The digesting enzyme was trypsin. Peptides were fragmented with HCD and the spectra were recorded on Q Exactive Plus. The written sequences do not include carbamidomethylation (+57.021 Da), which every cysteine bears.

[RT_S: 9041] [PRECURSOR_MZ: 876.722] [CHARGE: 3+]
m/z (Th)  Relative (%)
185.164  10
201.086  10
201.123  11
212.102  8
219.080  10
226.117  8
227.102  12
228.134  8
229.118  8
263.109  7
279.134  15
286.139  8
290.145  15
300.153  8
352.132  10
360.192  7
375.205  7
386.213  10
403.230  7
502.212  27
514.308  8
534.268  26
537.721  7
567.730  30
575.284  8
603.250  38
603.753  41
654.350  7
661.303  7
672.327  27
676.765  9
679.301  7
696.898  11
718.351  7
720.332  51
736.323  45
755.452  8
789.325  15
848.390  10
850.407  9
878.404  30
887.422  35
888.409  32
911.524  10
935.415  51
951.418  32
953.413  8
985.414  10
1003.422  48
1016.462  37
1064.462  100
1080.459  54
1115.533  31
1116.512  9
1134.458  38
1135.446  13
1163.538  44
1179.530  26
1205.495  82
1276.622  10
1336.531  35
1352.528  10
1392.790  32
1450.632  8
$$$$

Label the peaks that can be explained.
y2 = 290.145 | y3 = 403.230 | y4 = 534.268 | y6 = 720.332 | y7 = 848.390 | y8 = 935.415 | y9 = 1064.462 | y10 = 1163.538 | y11 = 1276.622 | b6 = 789.325 | b8 = 1003.422 | b8^2 = 502.212 | b9 = 1134.458 | b9^2 = 567.730 | b10 = 1205.495 | b10^2 = 603.250 | b11 = 1352.528 | b11^2 = 676.765 | b8-18 = 985.414 | int. VE-28 = 201.123 | int. AM[+15.9949] = 219.080 | int. VE = 229.118 | int. M[+15.9949]LV = 360.192 | b10^2 isotope = 603.753

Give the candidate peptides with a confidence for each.
  ELHDM[+15.9949]FVDMAM[+15.9949]LVESQGEMIDR (confident, 99%)

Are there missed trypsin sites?
None present.

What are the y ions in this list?
y2, y3, y4, y6, y7, y8, y9, y10 and y11.

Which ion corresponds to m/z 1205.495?
m/z 1205.495 is assigned as b10, that is, the first 10 residues (ELHDMFVDMA), charge 1+.